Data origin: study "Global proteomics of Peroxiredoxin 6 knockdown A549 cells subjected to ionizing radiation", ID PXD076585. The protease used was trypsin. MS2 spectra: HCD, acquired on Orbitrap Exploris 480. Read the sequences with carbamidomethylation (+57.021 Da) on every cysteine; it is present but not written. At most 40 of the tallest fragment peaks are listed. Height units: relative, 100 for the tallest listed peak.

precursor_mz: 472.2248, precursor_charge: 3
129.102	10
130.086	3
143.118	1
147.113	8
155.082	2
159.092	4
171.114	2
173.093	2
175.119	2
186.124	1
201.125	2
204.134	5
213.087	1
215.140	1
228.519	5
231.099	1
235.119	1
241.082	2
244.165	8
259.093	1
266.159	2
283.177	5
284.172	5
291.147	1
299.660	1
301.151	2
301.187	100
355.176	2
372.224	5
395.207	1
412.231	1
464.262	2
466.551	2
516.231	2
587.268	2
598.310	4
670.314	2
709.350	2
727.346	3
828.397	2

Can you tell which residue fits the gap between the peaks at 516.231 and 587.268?
Measured gap 71.037 versus residue mass 71.037: a match to alanine (A).

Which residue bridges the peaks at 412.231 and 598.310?
Measured gap 186.079 versus residue mass 186.079: a match to tryptophan (W).

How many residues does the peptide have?
Length: 11 residues.

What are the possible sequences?
KEEEATEWQHK
Assignment confidence: 99%

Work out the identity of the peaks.
129.102: y1-H2O, 147.113: y1, 284.172: y2, 598.310: y4, 159.092: imm(W), 727.346: y5, 130.086: y1-NH3, 516.231: b4, 587.268: b5, 828.397: y6, 466.551: parent-NH3+++, 266.159: y2-H2O, 355.176: y5-H2O++, 395.207: y3-NH3, 299.660: y4++, 412.231: y3, 291.147: y4-NH3++

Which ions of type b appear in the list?
b4 and b5.